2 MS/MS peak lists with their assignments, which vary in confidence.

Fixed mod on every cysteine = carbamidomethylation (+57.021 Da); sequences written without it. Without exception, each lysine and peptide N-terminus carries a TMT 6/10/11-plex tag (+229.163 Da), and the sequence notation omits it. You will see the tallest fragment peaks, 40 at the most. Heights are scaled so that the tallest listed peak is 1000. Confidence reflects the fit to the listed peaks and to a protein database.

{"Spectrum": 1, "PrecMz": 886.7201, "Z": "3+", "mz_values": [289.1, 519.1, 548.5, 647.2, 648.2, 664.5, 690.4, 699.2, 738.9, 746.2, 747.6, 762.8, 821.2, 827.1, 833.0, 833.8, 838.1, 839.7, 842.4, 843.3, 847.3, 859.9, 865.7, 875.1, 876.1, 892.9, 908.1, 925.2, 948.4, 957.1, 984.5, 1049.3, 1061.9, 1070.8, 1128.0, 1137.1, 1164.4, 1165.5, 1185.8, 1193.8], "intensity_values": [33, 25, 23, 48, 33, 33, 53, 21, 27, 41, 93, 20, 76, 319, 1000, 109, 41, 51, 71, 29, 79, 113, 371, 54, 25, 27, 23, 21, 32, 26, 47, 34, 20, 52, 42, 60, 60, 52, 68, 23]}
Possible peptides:
- M[Oxidation]FSFSGFDS[Phospho]TNQHTVQTENR (medium)
- M[Oxidation]FSFSGFDST[Phospho]NQHTVQTENR (very low)
Too few site-determining ions to place the modification firmly.
Fragment annotation, assuming the first: 289.1 = y2, 519.1 = y4, 647.2 = y5, 746.2 = y6, 747.6 = y12(2+), 827.1 = b5-H2O, 847.3 = y7, 984.5 = y8, 1049.3 = b7, 1164.4 = b8, 1165.5 = b8 isotope

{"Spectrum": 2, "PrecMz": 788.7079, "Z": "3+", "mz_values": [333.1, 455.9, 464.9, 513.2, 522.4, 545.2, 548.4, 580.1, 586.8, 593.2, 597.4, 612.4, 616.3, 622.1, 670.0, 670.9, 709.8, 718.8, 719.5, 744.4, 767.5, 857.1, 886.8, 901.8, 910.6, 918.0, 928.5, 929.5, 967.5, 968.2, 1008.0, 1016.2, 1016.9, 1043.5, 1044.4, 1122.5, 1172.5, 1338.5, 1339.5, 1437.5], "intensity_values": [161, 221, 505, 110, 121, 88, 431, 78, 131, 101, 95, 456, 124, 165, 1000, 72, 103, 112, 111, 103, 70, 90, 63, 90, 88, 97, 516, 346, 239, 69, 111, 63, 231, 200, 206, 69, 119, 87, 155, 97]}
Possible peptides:
- EM[Oxidation]SPS[Phospho]PPAAQDPGGTALVSAR (medium)
- EM[Oxidation]S[Phospho]PSPPAAQDPGGTALVSAR (very low)
Too few site-determining ions to place the modification firmly.
Fragment annotation, assuming the first: 333.1 = y3, 455.9 = y10-H2O(2+), 464.9 = y10(2+), 522.4 = y11(2+), 545.2 = y5, 548.4 = b9-H3PO4(2+), 586.8 = y12(2+), 593.2 = b3, 597.4 = b9(2+), 612.4 = b10-H3PO4(2+), 616.3 = y6, 622.1 = y13(2+), 670.0 = b11-H3PO4(2+), 709.8 = b11-H2O(2+), 718.8 = b11(2+) or b12-H3PO4(2+), 767.5 = b12(2+), 857.1 = b5, 886.8 = y18(2+), 901.8 = b16-H2O(2+) or b16-NH3(2+), 910.6 = b16(2+), 918.0 = b17-H3PO4(2+), 928.5 = y10, 929.5 = y10 isotope, 1008.0 = b18-H2O(2+) or b18-NH3(2+), 1016.9 = b18(2+), 1043.5 = y11, 1122.5 = b8, 1338.5 = b11-H3PO4

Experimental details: This sample is of Homo sapiens origin. The study asks how the liver proteome and phosphoproteome change when chronic hepatitis C is treated with direct-acting antivirals. Paired liver biopsies from 8 patients, taken before and immediately after treatment, were TMT-labelled and analysed for global proteins and phosphopeptides. The mass spectrometer used for acquisition was Orbitrap Fusion. The fragment scans are low resolution (about ±0.5 m/z).